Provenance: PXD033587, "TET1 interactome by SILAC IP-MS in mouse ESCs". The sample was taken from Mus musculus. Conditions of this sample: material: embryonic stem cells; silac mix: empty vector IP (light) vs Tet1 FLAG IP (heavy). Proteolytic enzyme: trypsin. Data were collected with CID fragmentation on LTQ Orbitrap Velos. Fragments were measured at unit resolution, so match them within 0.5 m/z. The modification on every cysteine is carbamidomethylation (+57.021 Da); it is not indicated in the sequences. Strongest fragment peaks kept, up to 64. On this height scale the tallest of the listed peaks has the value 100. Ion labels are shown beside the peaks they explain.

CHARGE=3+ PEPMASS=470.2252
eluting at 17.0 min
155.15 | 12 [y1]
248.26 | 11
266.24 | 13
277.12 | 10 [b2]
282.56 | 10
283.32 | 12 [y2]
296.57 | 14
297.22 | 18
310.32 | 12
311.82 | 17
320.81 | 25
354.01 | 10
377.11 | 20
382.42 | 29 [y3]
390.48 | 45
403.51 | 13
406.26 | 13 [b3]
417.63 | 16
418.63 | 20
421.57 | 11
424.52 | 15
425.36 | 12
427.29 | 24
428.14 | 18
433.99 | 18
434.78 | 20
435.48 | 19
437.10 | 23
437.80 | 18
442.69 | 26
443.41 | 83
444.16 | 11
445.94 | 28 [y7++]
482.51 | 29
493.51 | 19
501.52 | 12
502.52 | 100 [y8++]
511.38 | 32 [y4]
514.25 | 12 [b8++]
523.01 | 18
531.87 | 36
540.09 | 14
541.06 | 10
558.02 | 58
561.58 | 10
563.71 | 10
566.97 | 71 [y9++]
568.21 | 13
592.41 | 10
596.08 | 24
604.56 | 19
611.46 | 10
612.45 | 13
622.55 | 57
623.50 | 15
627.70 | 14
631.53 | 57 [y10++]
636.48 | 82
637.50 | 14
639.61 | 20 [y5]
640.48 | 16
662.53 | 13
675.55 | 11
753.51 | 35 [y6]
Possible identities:
  M[Oxidation]EELHNQEVQK[Label:13C(6)15N(2)] (confidence 0.99)
Monoisotopic mass: 1407.6544 Da; Explained intensity: 29%; Bond coverage: 10 of 10; Species: Mus musculus; Observed mass: 1407.654 Da